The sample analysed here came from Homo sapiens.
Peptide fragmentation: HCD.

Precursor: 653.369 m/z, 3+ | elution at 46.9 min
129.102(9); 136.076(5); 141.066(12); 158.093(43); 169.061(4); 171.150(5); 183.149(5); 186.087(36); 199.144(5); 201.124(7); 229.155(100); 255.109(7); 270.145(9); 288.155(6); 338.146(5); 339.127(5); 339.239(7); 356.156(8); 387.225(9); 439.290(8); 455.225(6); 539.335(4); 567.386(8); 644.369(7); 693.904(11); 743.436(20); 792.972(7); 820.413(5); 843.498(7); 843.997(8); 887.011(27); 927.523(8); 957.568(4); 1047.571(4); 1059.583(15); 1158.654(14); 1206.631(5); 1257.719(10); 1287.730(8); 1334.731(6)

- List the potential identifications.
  {"NASTVVVSDKYNLKPIPL": "99%"}

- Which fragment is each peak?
  imm Y 136.076
a2+ 158.093
b2-NH3+ 169.061
internal-VV-CO 171.150
b2+ 186.087
internal-VV 199.144
internal-TV 201.124
y2+ 229.155
b3-H2O+ 255.109
internal-STV-H2O 270.145
internal-STV 288.155
internal-LKP 339.239
b4-H2O+ 356.156
internal-STVV 387.225
y4+ 439.290
b5-H2O+ 455.225
y5+ 567.386
y11++ 644.369
y12++ 693.904
y13++ 743.436
y14++ 792.972
y15++ 843.498
y15++ 13C 843.997
y16++ 887.011
y8+ 957.568
y11+ 1287.730